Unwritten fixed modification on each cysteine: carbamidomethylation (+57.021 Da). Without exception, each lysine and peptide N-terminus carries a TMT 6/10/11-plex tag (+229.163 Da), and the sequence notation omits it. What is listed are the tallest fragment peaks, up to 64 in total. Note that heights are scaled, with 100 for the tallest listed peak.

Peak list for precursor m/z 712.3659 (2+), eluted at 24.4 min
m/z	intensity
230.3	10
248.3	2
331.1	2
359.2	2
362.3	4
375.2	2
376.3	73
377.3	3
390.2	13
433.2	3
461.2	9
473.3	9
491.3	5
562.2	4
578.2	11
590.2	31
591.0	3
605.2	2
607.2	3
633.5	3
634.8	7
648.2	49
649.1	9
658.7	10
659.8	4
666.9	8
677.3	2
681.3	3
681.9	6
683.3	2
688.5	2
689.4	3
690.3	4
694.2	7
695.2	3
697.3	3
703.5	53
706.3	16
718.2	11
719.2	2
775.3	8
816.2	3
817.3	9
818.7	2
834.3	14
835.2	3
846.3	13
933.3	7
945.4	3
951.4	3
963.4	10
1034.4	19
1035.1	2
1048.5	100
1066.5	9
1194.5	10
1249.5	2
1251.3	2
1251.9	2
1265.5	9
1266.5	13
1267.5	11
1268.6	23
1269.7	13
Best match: CAEQGASDK (confidence 99%)
Modified residues: only the fixed ones
Chemical formula: C52[13C]8H100N14[15N]2O21S
Precursor error: -0.4 ppm
Intensity explained: 64%
Bonds covered: 8 of 8
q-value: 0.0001
Identified fragments:
230.3	10	n/a
248.3	2	n/a
331.1	2	n/a
359.2	2	y1-NH3
362.3	4	n/a
375.2	2	n/a
376.3	73	y1
377.3	3	y1 M+1
390.2	13	b1
433.2	3	a2
461.2	9	b2
473.3	9	y2-H2O or y7-H2O^2+
491.3	5	y2
562.2	4	a3
578.2	11	y3
590.2	31	b3
591.0	3	n/a
605.2	2	n/a
607.2	3	n/a
633.5	3	n/a
634.8	7	n/a
648.2	49	n/a
649.1	9	n/a
658.7	10	n/a
659.8	4	n/a
666.9	8	n/a
677.3	2	n/a
681.3	3	n/a
681.9	6	n/a
683.3	2	n/a
688.5	2	n/a
689.4	3	n/a
690.3	4	a4
694.2	7	n/a
695.2	3	n/a
697.3	3	n/a
703.5	53	prec-H2O^2+
706.3	16	y5
718.2	11	b4
719.2	2	b4 M+1
775.3	8	b5
816.2	3	y6-H2O
817.3	9	y6-NH3
818.7	2	n/a
834.3	14	y6
835.2	3	y6 M+1
846.3	13	b6
933.3	7	b7
945.4	3	y7-H2O
951.4	3	n/a
963.4	10	y7
1034.4	19	y8
1035.1	2	n/a
1048.5	100	b8
1066.5	9	n/a
1194.5	10	n/a
1249.5	2	n/a
1251.3	2	n/a
1251.9	2	n/a
1265.5	9	n/a
1266.5	13	n/a
1267.5	11	n/a
1268.6	23	n/a
1269.7	13	n/a

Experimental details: Sample from Mus musculus. Peptides were generated by digestion with trypsin. Frag. method: CID. Fragment masses are of low resolution, good to about 0.5 m/z.